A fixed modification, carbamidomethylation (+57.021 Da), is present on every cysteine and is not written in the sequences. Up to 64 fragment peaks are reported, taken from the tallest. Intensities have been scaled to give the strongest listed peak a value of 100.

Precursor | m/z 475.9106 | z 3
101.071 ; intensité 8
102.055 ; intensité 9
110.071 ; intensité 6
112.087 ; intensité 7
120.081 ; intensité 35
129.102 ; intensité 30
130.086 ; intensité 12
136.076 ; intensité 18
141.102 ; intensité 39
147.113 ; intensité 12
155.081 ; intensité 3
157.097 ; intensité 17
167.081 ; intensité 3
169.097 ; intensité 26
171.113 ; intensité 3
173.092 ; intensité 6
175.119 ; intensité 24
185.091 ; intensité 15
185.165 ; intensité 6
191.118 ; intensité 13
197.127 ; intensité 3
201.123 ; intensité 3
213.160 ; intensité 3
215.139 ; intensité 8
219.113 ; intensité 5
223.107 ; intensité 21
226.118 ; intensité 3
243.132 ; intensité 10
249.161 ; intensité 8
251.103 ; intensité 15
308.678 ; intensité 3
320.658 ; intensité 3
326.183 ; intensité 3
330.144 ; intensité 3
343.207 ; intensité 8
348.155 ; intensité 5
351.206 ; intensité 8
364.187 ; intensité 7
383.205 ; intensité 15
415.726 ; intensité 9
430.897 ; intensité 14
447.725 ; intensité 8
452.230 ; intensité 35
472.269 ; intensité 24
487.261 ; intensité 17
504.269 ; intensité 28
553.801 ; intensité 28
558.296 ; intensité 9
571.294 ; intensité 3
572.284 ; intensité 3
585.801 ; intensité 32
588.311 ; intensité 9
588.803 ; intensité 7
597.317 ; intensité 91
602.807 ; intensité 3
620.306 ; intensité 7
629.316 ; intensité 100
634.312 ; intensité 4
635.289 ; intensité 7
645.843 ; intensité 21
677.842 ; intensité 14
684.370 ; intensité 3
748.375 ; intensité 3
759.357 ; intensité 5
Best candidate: APSYLEISSM[Oxidation]RR, 99%
Molecular formula: C60H100N18O20S; Error: +1.2 ppm; Protein match: General transcription factor II-I (GTF2I, P78347); Order not fixed by the main ion series: I7-R11
Assignments:
101.071 ; intensité 8 (?)
102.055 ; intensité 9 (imm E)
110.071 ; intensité 6 (?)
112.087 ; intensité 7 (imm R-NH3)
120.081 ; intensité 35 (?)
129.102 ; intensité 30 (?)
130.086 ; intensité 12 (?)
136.076 ; intensité 18 (imm Y)
141.102 ; intensité 39 (a2)
147.113 ; intensité 12 (?)
155.081 ; intensité 3 (?)
157.097 ; intensité 17 (?)
167.081 ; intensité 3 (?)
169.097 ; intensité 26 (b2)
171.113 ; intensité 3 (?)
173.092 ; intensité 6 (?)
175.119 ; intensité 24 (y1)
185.091 ; intensité 15 (?)
185.165 ; intensité 6 (?)
191.118 ; intensité 13 (?)
197.127 ; intensité 3 (?)
201.123 ; intensité 3 (?)
213.160 ; intensité 3 (?)
215.139 ; intensité 8 (?)
219.113 ; intensité 5 (?)
223.107 ; intensité 21 (?)
226.118 ; intensité 3 (?)
243.132 ; intensité 10 (?)
249.161 ; intensité 8 (?)
251.103 ; intensité 15 (?)
308.678 ; intensité 3 (?)
320.658 ; intensité 3 (?)
326.183 ; intensité 3 (?)
330.144 ; intensité 3 (internal PSY-H2O)
343.207 ; intensité 8 (?)
348.155 ; intensité 5 (internal PSY)
351.206 ; intensité 8 (y6-CH4SO²⁺)
364.187 ; intensité 7 (internal SYL)
383.205 ; intensité 15 (y6²⁺)
415.726 ; intensité 9 (y7-CH4SO²⁺)
430.897 ; intensité 14 (?)
447.725 ; intensité 8 (y7²⁺)
452.230 ; intensité 35 (y11³⁺)
472.269 ; intensité 24 (y8-CH4SO²⁺)
487.261 ; intensité 17 (?)
504.269 ; intensité 28 (y8²⁺)
553.801 ; intensité 28 (y9-CH4SO²⁺)
558.296 ; intensité 9 (?)
571.294 ; intensité 3 (?)
572.284 ; intensité 3 (?)
585.801 ; intensité 32 (y9²⁺)
588.311 ; intensité 9 (?)
588.803 ; intensité 7 (?)
597.317 ; intensité 91 (y10-CH4SO²⁺)
602.807 ; intensité 3 (?)
620.306 ; intensité 7 (y10-H2O²⁺)
629.316 ; intensité 100 (y10²⁺)
634.312 ; intensité 4 (y5-H2O)
635.289 ; intensité 7 (y5-NH3)
645.843 ; intensité 21 (y11-CH4SO²⁺)
677.842 ; intensité 14 (y11²⁺)
684.370 ; intensité 3 (?)
748.375 ; intensité 3 (y6-NH3)
759.357 ; intensité 5 (?)

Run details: Species of origin: Homo sapiens. The sample: strain: primary erythroid progenitor (CFU-E) cells; material: whole cell lysate; clinical group: healthy donor; treatment: unstimulated, growth factor deprived; method: label-free LC-MS/MS, Q Exactive. Peptides were produced with trypsin as the protease. Precursors were fragmented using HCD.